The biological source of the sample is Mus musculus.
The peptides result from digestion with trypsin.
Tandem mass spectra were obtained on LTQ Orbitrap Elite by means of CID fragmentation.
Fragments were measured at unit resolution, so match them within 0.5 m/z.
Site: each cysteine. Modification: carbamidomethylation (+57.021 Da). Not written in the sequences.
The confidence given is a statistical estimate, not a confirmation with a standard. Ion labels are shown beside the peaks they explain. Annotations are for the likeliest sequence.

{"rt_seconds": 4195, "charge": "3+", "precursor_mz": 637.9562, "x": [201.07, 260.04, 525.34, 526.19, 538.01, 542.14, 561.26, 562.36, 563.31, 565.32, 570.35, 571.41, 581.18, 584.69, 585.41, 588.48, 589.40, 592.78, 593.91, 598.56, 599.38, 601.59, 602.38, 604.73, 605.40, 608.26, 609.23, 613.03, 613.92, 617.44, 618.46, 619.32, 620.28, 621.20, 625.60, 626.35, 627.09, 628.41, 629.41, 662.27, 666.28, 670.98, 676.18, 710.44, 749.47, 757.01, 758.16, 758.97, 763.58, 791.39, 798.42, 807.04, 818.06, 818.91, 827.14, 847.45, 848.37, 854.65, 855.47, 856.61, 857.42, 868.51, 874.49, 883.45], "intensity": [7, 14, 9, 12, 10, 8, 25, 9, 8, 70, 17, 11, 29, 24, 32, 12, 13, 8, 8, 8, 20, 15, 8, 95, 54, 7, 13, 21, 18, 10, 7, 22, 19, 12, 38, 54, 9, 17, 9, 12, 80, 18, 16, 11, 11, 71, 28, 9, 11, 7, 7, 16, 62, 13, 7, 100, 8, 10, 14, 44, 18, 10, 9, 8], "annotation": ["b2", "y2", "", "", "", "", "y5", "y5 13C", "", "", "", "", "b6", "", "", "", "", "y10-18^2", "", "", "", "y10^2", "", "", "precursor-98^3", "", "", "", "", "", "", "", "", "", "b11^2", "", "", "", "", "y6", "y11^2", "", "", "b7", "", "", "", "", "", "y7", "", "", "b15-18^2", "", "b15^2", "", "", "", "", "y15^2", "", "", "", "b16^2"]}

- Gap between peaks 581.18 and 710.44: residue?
  Between the peaks lies a gap of 129.26, matching glutamate (E), for which the residue mass is 129.04.

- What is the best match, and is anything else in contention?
    SLPVALES[+79.9663]DEETGDELK | high, 99%

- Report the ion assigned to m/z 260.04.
  The ion observed at m/z 260.04 is y2. It represents the last 2 residues (LK), charge 1+.

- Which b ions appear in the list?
  b2, b6, b7, b11, b15 and b16.

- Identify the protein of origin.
  Junctophilin-3 (Jph3, Q9ET77), residues 699 to 715.

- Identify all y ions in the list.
  y2, y5, y6, y7, y10, y11 and y15.